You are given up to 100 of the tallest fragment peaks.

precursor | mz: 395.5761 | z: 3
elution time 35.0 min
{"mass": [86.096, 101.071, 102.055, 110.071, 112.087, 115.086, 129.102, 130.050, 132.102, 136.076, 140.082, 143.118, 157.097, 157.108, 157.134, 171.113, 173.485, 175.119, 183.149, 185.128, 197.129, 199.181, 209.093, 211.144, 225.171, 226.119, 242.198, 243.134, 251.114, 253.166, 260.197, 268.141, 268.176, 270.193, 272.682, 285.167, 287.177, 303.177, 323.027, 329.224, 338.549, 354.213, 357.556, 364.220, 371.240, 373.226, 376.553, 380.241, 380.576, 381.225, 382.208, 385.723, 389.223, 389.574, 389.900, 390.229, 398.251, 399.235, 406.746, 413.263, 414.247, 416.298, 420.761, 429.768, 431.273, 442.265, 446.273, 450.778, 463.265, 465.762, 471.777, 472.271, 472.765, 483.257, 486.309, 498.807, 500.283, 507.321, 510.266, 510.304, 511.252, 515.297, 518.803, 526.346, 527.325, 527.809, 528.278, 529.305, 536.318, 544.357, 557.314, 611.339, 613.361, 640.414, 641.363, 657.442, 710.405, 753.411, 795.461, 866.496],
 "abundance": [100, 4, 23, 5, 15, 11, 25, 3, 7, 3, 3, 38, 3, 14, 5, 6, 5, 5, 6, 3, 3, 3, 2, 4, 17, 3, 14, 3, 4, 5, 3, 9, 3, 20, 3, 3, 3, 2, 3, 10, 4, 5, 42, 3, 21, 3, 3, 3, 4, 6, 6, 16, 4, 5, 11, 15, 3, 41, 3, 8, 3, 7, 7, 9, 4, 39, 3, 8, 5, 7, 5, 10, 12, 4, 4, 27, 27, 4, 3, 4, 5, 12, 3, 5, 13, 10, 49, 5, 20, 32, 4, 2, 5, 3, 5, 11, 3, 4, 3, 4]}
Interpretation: RLEELQRKL (0.99)
Modifications: none; Molecular formula: C51H93N17O15; Source protein: Vacuolar protein sorting-associated protein 18 homolog (VPS18, Q9P253); Residues: 894-902; Taxon: Homo sapiens; Residues the ladder does not order: R1-L2
Fragment assignments:
86.096	imm L/I
528.278	b4+
399.235	b3+
544.357	y4+
500.283	a4+
102.055	imm E
371.240	a3+
270.193	b2+
112.087	imm R-NH3
242.198	a2+
527.325	y4-NH3+
389.900	precursor-NH3+++
657.442	y5+
329.224	y5++
413.263	int QRK
132.102	y1+
416.298	y3+
381.225	b3-H2O+
382.208	b3-NH3+
463.265	b7++
511.252	b4-NH3+
389.574	precursor-H2O+++
253.166	b2-NH3+
526.346	y4-H2O+
641.363	b5+
101.071	imm Q
260.197	y2+
272.682	y4++
398.251	int LQR
510.266	b4-H2O+
518.803	b8-NH3++
640.414	y5-NH3+

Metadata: Origin (species): Homo sapiens. Recorded for this sample: run type: fraction series; strain: SK-N-MC expressing HLA-A*02:01; material: cells; health: Ewing sarcoma; treatment: interferon gamma; dose: 100 IU/mL; time: 24 h; extract: HLA class I peptides (bb7.2 immunoprecipitation); fraction: 6. The peptides were not produced by a protease digestion step. Fragmentation by HCD; spectra measured on Orbitrap Fusion.